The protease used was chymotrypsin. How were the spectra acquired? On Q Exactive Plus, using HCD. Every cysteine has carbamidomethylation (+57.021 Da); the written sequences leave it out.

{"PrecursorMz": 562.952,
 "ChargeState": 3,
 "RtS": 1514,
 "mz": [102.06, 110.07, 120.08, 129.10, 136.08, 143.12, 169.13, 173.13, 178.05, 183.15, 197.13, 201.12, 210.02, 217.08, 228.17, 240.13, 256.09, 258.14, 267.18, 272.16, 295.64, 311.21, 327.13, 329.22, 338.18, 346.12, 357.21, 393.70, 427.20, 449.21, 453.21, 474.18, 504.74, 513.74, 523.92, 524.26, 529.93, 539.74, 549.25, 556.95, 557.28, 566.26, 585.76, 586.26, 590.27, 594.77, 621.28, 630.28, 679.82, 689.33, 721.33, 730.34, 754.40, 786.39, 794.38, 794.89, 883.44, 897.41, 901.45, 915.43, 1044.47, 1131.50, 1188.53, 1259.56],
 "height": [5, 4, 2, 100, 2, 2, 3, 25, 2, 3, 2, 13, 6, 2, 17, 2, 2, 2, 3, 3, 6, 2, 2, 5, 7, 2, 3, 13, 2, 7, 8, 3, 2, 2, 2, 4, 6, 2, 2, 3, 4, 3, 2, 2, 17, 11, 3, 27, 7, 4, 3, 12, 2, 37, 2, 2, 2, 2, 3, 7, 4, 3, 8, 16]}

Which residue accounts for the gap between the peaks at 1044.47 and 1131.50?
Observed difference: 87.03. Matching residue: serine (S). Residue mass: 87.03.

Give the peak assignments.
ion	m/z
y2	338.18
y3	453.21
y4	590.27
y4 2+	295.64
y5	689.33
y6	786.39
y6 2+	393.70
y7	915.43
y8	1044.47
y9	1131.50
y9 2+	566.26
y10	1188.53
y10 2+	594.77
y11	1259.56
y11 2+	630.28
y12 2+	679.82
y13 2+	730.34
y14 3+	529.93
b2	228.17
b3	329.22
y7-H2O	897.41
y7-H2O 2+	449.21
y8-H2O 2+	513.74
y10-H2O 2+	585.76
y10-NH3 2+	586.26
y11-H2O 2+	621.28
y13-H2O 2+	721.33
b3-H2O	311.21
b8-H2O	754.40
precursor-H2O 3+	556.95
internal PV-CO	169.13
internal TV-CO	173.13
internal PV	197.13
internal TV	201.12
internal SE	217.08
internal TVA	272.16
internal SEE	346.12
E immonium	102.06
H immonium	110.07
Y immonium	136.08
precursor-H2O 3+ M+1	557.28

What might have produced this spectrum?
VKTVAGSEEPVHDRY [99%]